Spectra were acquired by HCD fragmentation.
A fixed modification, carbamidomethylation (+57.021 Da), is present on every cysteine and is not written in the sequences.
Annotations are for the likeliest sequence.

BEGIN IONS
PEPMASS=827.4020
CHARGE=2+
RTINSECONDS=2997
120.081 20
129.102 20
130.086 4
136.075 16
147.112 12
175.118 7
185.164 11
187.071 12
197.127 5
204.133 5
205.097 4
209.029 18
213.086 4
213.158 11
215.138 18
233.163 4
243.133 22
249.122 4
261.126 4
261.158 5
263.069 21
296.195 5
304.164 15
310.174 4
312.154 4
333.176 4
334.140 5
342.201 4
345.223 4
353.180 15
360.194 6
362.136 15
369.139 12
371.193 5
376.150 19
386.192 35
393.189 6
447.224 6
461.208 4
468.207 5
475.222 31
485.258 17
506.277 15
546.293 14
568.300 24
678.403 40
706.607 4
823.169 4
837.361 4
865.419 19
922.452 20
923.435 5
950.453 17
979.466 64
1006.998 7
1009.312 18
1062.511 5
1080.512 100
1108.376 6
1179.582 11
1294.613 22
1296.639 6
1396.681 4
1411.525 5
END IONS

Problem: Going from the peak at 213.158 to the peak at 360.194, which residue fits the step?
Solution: Measured gap 147.036 versus residue mass 147.035: a match to methionine (M) with oxidation.

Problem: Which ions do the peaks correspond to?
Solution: y10 = 1080.512; y9 = 979.466; b4 = 475.222; y12 = 1294.613; internal M[Oxidation]D = 263.069; y8 = 922.452; immonium F = 120.081; internal LM[Oxidation]D = 376.150; y7 = 865.419; y4 = 506.277; internal M[Oxidation]DV = 362.136; a2 = 185.164; b2 = 213.158; y11 = 1179.582; y1 = 175.118; b3 = 360.194; a4 = 447.224; y3 = 393.189; y10-H2O = 1062.511; b3-CH4SO = 296.195; internal LM[Oxidation] = 261.126

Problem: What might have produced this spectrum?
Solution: VLM[Oxidation]DVTGGPFDLMSR
Conf.: very high, 99%
Other candidates: n/a

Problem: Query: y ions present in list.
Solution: y1, y3, y4, y7, y8, y9, y10, y11 and y12.

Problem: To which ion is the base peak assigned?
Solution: The identity of the m/z 1080.512 peak is y10: the last 10 residues (TGGPFDLMSR), charge 1+.